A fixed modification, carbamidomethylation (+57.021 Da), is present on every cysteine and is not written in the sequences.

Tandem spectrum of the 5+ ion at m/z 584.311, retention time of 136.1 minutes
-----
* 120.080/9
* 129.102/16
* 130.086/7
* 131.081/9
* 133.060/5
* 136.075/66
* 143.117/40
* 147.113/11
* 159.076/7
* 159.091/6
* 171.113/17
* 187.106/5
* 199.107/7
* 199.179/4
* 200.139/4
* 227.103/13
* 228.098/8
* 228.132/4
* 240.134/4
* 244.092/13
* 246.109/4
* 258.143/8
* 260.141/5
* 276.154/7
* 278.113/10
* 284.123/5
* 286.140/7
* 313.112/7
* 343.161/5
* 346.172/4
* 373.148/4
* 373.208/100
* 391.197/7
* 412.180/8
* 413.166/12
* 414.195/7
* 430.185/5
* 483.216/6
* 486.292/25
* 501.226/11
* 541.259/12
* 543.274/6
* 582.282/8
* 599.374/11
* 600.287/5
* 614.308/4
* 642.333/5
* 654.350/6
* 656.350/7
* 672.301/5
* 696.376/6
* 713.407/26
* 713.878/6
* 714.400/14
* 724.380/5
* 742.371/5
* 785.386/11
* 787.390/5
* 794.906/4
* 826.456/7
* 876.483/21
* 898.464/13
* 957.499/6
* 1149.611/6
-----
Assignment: AVDQSVLLMKPDAELSASSVYNLLPEK
Certainty: 0.99
Close rivals: none
Mods: none | Cleavages seen: 15 of 26 | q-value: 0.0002 | Source protein: Alpha-2-macroglobulin (A2M, P01023) | Observed mass: 2916.519 Da | Residues the ladder does not order: A1-V2, V6-L8, K10-L15, S16-A17, S18-V20
Ion assignments: y(1)-H2O at 129.102 | y(1)-NH3 at 130.086 | internal SA-CO at 131.081 | imm(Y) at 136.075 | a(2) at 143.117 | y(1) at 147.113 | internal SA at 159.076 | b(2) at 171.113 | y(3)²⁺ at 187.106 | internal PE-CO at 199.107 | internal NL-CO at 200.139 | internal PE at 227.103 | internal SAS-H2O at 228.098 | internal NL at 228.132 | internal DQ at 244.092 | internal SAS at 246.109 | a(3) at 258.143 | internal MK at 260.141 | y(2) at 276.154 | internal YN at 278.113 | internal PDA at 284.123 | b(3) at 286.140 | internal VDQ at 343.161 | y(3) at 373.208 | internal YNL at 391.197 | internal PDAE at 413.166 | b(4) at 414.195 | b(5)-H2O at 483.216 | y(4) at 486.292 | b(5) at 501.226 | b(6)-H2O at 582.282 | y(5) at 599.374 | y(12)²⁺ at 654.350 | y(6) at 713.407 | b(8) at 826.456 | y(7) at 876.483 | b(9) at 957.499 | y(10) at 1149.611

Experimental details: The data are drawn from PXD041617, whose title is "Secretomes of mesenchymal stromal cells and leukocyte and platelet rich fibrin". The sample was prepared from Homo sapiens. The study compares the secreted proteome of human bone marrow mesenchymal stromal cells with that of leukocyte- and platelet-rich fibrin, an established growth-factor therapy, in the context of wound healing and regeneration. Conditioned media from three donors per group were analysed by label-free quantitative proteomics, with an additional pooled sample per group. Conditions of this sample: material: L-PRF conditioned medium; extract: conditioned medium, 3 kDa ultrafiltration. Protease for the digest: trypsin. Recorded with HCD fragmentation (instrument: LTQ Orbitrap Elite).